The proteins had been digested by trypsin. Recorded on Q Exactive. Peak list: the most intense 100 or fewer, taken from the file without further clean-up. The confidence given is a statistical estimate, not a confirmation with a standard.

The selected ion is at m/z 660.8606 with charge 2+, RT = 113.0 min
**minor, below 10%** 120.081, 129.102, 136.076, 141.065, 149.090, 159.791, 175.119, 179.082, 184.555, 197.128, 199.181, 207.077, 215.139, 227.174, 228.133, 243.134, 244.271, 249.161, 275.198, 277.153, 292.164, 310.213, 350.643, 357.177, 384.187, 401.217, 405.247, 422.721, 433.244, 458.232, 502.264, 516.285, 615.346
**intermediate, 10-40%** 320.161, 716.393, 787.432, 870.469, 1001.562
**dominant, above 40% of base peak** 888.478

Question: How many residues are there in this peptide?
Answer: Peptide length = 11 residues.

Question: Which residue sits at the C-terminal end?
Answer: Arginine, R.

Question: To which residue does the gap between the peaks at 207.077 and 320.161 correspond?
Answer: The spacing comes out at 113.084. That corresponds to leucine or isoleucine (L/I), residue mass 113.084.

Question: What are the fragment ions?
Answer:
Imm-Y	136.076
y1	175.119
a1	179.082
internal IT-18	197.128
internal LI-28	199.181
b1	207.077
internal IT	215.139
internal LI	227.174
a2	292.164
b2	320.161
y3-17	384.187
y3	401.217
a3	405.247
b3	433.244
y4	502.264
b4-18	516.285
y5	615.346
y6	716.393
y7	787.432
y8-18	870.469
y8	888.478
y9	1001.562

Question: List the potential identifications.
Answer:
- (carb)-YLITATLTPER: 0.85

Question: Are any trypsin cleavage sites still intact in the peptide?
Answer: Zero missed sites.